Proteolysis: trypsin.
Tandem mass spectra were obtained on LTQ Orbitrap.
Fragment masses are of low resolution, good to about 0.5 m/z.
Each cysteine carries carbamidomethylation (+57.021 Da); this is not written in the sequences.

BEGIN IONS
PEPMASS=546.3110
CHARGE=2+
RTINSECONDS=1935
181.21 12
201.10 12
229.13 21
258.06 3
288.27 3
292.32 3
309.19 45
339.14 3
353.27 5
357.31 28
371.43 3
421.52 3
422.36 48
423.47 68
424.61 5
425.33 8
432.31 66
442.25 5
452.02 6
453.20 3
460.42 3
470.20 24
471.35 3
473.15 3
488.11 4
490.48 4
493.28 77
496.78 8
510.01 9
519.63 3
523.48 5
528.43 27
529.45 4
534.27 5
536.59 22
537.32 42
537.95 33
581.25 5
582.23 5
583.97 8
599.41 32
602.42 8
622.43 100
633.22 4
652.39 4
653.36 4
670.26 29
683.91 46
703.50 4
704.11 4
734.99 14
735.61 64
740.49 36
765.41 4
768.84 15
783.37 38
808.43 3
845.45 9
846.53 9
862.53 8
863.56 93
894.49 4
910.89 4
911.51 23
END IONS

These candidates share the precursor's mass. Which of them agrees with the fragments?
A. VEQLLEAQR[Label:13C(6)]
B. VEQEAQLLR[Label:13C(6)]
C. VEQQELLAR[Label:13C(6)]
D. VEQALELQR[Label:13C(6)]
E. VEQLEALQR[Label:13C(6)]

The answer is VEQLEALQR[Label:13C(6)], option E. Matched b and y fragment ions: 12 for A, 8 for B, 8 for C, 12 for D and 16 for E.

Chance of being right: 99%
Peak annotations:
- 181.21: y1
- 309.19: y2
- 422.36: y3
- 493.28: y4
- 622.43: y5
- 735.61: y6
- 863.56: y7
- 432.31: y7++
- 229.13: b2
- 357.31: b3
- 470.20: b4
- 599.41: b5
- 670.26: b6
- 783.37: b7
- 911.51: b8
- 845.45: y7-H2O
- 339.14: b3-H2O
- 581.25: b5-H2O
- 582.23: b5-NH3
- 652.39: b6-H2O
- 765.41: b7-H2O
- 894.49: b8-NH3
- 201.10: a2
- 442.25: a4
- 537.32: precursor-H2O++
- 471.35: b4 isotope